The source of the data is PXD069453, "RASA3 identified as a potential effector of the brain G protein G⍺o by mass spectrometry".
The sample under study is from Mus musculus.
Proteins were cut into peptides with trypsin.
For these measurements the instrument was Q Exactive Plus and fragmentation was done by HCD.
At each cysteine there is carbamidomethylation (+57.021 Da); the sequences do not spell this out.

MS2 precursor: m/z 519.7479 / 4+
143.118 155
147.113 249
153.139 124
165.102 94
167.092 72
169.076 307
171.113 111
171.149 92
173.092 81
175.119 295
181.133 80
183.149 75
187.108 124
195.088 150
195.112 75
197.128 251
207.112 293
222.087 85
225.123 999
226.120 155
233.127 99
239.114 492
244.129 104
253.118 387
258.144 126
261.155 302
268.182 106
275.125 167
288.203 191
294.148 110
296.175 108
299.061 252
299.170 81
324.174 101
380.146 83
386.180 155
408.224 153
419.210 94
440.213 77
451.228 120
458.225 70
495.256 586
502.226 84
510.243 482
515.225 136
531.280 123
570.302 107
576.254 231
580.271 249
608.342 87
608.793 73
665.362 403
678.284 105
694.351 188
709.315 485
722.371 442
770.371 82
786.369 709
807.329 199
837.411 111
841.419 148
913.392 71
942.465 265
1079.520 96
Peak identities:
m/z 495.256: y4
m/z 239.114: b2
m/z 665.362: y6
m/z 261.155: y2
m/z 147.113: y1
m/z 576.254: b9^2+
m/z 807.329: b6
m/z 386.180: b3
m/z 408.224: y3
m/z 515.225: b4
m/z 258.144: GLS internal
m/z 678.284: b5
m/z 244.129: y2-NH3
m/z 608.342: y5
Proposed peptides: {"THFEYEKESPYGLSFNK": "high, 99%"}
Modified residues: none | Elemental formula: C96H134N22O30 | Calculated mass: 2074.9636 Da | Precursor mass error: -0.5 ppm | Intensity explained: 26% | Bond coverage: 12 of 16 | Residues whose order the peaks leave open: T1-H2, K7-S9, P10-Y11